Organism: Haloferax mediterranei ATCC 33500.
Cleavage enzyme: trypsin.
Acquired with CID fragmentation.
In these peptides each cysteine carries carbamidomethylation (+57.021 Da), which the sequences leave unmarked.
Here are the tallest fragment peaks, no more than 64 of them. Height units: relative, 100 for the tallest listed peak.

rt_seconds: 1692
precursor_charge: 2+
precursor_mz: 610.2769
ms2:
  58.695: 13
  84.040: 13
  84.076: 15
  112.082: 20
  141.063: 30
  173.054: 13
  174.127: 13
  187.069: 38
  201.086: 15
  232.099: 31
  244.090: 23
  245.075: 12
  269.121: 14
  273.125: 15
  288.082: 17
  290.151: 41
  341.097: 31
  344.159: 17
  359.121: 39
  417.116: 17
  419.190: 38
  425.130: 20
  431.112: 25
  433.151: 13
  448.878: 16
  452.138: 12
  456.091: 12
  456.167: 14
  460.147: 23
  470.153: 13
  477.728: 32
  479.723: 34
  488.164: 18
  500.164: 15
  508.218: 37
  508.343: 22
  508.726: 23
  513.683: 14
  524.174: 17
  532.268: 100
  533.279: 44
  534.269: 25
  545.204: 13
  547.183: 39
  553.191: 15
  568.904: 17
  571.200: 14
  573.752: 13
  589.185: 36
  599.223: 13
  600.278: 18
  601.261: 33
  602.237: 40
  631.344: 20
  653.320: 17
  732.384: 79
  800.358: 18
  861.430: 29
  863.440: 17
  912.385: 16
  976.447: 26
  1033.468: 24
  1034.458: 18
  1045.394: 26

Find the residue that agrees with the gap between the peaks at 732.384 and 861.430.
The two peaks differ by 129.046; this matches glutamate (E), residue mass 129.043.

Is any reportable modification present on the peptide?
No reportable modification.

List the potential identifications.
ADGDETVLEDR - 99%

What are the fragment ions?
- 532.268: y(4)
- 732.384: y(6)
- 290.151: y(2)
- 359.121: b(4)
- 187.069: b(2)
- 419.190: y(3)
- 479.723: y(8)-18(2+)
- 601.261: precursor-18(2+)
- 861.430: y(7)
- 976.447: y(8)
- 1033.468: y(9)
- 508.726: y(9)-17(2+)
- 244.090: b(3)
- 631.344: y(5)
- 488.164: b(5)
- 288.082: DGD internal
- 912.385: b(9)-18
- 273.125: y(2)-17
- 571.200: b(6)-18
- 470.153: b(5)-18
- 173.054: DG internal
- 245.075: DE internal

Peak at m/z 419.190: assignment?
m/z 419.190, ion y(3), the last 3 residues (EDR), charge 1+.

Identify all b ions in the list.
b2, b3, b4 and b5.